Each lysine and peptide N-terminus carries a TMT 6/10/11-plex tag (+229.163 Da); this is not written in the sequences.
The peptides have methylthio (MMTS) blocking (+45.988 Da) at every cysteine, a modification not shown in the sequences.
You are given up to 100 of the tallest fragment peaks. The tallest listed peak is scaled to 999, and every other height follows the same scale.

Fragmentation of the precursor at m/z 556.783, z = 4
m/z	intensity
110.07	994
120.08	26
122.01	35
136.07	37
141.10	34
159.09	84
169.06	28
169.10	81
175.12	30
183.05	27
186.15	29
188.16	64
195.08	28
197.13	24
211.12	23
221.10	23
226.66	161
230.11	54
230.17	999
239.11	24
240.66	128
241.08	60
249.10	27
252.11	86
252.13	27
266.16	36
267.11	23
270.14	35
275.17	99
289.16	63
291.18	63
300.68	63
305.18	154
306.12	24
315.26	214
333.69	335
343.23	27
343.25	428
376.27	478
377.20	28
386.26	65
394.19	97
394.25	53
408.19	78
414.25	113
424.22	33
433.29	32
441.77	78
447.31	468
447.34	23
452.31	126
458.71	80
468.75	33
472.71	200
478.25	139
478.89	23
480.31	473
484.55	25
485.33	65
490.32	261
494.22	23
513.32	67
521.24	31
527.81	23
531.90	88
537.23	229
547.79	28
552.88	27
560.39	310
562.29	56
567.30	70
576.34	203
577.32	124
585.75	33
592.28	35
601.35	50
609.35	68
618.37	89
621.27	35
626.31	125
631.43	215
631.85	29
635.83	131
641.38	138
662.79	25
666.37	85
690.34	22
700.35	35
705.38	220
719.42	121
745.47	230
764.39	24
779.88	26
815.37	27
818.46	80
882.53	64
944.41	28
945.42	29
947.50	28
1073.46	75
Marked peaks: [(376.27, "y1+ +K"), (447.31, "y2+ +A"), (560.39, "y3+ +L"), (631.43, "y4+ +A"), (745.47, "y5+ +N"), (882.53, "y6+ +H"), (441.77, "y6++"), (527.81, "y8++ +AT"), (576.34, "y9++ +P"), (705.38, "y11++ +EE"), (779.88, "y12++ +C"), (343.25, "b1+ +I"), (480.31, "b2+ +H"), (240.66, "b2++"), (609.35, "b3+ +E"), (305.18, "b3++"), (666.37, "b4+ +G"), (333.69, "b4++"), (815.37, "b5+ +C"), (408.19, "b5++"), (944.41, "b6+ +E"), (472.71, "b6++"), (1073.46, "b7+ +E"), (537.23, "b7++"), (585.75, "b8++ +P"), (621.27, "b9++ +A"), (531.90, "b12+++ +THN"), (631.85, "y10-H2O++"), (662.79, "b10-H2O++"), (315.26, "a1+"), (452.31, "a2+"), (141.10, "internal-PA-CO"), (169.10, "internal-PA"), (211.12, "internal-TH-CO"), (221.10, "internal-TH-H2O"), (239.11, "internal-TH"), (249.10, "internal-HE-H2O"), (252.11, "internal-HN"), (252.13, "internal-PAT-H2O"), (267.11, "internal-HE"), (270.14, "internal-PAT"), (521.24, "internal-PATHN"), (592.28, "internal-PATHNA"), (110.07, "imm. H"), (230.17, "intact tag"), (945.42, "b6+ iso1")]
Rank 1: IHEGCEEPATHNALAK
Probability correct: 0.99
Next best: none close
Modifications: only the fixed ones; Chemical formula: C89[13C]8H156N24[15N]2O29S2; Monoisotopic mass: 2223.1182 Da; Explained intensity: 69%; Bonds covered: 15 of 15; Precursor neutral mass: 2223.103 Da; Order not fixed by the main ion series: none
Probably mixed in: M(ox)TVQLETQNK [z=3] - b2+ 478.25, y2+ 490.32, b3+ 577.32, y3+ 618.37, y4+ 719.42, b5+ 818.46, b6+ 947.50

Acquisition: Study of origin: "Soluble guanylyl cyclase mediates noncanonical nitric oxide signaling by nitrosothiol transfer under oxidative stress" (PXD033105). Species listed for the study: Mus musculus and Rattus norvegicus. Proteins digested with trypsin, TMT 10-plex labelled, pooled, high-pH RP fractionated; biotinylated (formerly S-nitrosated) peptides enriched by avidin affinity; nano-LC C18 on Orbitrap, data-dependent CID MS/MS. Proteins were digested with trypsin. Analysis was carried out on Q Exactive HF.